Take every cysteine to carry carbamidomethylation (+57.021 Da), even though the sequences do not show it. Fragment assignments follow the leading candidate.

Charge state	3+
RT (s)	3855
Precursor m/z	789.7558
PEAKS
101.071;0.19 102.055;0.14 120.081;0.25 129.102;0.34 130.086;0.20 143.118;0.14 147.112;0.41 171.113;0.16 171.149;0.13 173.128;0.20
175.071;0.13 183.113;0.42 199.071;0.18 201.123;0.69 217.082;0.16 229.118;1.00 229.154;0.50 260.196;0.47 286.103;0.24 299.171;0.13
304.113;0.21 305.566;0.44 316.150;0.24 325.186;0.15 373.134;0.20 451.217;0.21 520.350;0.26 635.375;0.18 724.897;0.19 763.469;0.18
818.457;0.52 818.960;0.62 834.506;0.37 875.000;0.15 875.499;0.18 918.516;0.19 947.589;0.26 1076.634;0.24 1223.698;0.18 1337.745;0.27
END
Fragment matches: imm Q (101.071), imm E (102.055), imm F (120.081), y1-H2O (129.102), y1-NH3 (130.086), IG-CO internal (143.118), y1 (147.112), IG internal (171.113), SS internal (175.071), SE-H2O internal (199.071), a2 (201.123), SE internal (217.082), b2 (229.118), y2 (260.196), SSE-H2O internal (286.103), GLQ internal (299.171), SSE internal (304.113), b3 (316.150), y4 (520.350), y5 (635.375), y12-NH3++ (724.897), y6 (763.469), y14++ (818.457), y14++ isotope (818.960), y7 (834.506), y15++ (875.000), y15++ isotope (875.499), y16++ (918.516), y8 (947.589), y9 (1076.634), y10 (1223.698), y11 (1337.745)
Matches:
  LDSSESIGLQNFEIAKDFIIK, probability 0.99
Mods: none | Error: +3.6 ppm | Explained intensity: 80% | Bond coverage: 15 of 20 | Protein: Collagen alpha-1(VI) chain (Col6a1, Q04857) | Species: Mus musculus | Neutral mass: 2366.246 Da | Peptide ends: one end was not made by the enzyme

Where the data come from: Taxon: Mus musculus. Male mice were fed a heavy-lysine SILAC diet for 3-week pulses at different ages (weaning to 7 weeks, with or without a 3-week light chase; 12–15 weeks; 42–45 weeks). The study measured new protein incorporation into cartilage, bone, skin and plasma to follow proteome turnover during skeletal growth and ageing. The digest was prepared with trypsin. Method used for fragmentation: HCD.